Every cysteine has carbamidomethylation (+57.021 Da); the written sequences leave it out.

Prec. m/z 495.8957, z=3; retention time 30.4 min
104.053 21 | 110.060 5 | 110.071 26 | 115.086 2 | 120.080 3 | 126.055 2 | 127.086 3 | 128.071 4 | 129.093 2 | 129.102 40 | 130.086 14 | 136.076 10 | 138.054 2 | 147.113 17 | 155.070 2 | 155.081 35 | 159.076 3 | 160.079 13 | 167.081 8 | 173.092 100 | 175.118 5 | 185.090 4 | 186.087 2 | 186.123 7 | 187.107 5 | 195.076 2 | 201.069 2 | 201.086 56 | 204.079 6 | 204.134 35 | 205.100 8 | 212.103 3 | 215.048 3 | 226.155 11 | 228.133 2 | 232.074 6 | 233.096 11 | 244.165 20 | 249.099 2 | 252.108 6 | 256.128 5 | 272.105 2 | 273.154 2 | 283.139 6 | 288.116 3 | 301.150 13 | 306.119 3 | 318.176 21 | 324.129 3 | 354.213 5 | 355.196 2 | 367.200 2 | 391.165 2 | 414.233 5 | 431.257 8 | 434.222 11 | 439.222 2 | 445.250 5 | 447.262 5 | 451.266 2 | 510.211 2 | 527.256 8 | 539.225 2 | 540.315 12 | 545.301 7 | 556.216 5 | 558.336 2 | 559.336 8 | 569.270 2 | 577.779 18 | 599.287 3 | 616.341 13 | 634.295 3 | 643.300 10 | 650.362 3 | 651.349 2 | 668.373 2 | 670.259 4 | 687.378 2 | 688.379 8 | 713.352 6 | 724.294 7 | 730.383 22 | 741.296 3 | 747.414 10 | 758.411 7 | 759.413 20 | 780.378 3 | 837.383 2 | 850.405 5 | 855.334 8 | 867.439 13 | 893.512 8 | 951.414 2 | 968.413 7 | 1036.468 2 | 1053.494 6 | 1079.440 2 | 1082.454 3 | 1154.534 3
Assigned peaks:
| m/z | ion |
|---|---|
| 147.113 | y1 +K |
| 204.134 | y2 +G |
| 318.176 | y3 +N |
| 431.257 | y4 +L |
| 545.301 | y5 +N |
| 273.154 | y5++ |
| 616.341 | y6 +A |
| 730.383 | y7 +N |
| 867.439 | y8 +H |
| 434.222 | y8++ |
| 1053.494 | y10 +GE |
| 527.256 | y10++ |
| 577.779 | y11++ +T |
| 643.300 | y12++ +M |
| 201.086 | b2 +AE |
| 129.102 | y1-H2O |
| 130.086 | y1-NH3 |
| 186.123 | y2-H2O |
| 187.107 | y2-NH3 |
| 301.150 | y3-NH3 |
| 414.233 | y4-NH3 |
| 713.352 | y7-NH3 |
| 850.405 | y8-NH3 |
| 1036.468 | y10-NH3 |
| 569.270 | y11-NH3++ |
| 634.295 | y12-H2O++ |
| 173.092 | a2 |
| 159.076 | TG internal |
| 186.087 | NA internal |
| 205.100 | MT-CO internal |
| 228.133 | NL internal |
| 233.096 | MT internal |
| 252.108 | HN internal |
| 288.116 | TGE internal |
| 306.119 | GEH-H2O internal |
| 324.129 | GEH internal |
| 104.053 | imm M |
| 110.071 | imm H |
Best match: AEMTGEHNANLNGK
P(correct): 0.99
Mods: none; Chemical formula: C59H96N20O23S; Intensity explained: 61%; Bonds covered: 11 of 13; Neutral mass: 1484.665 Da

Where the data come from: Proteolysis: trypsin. Spectra from Q Exactive Plus.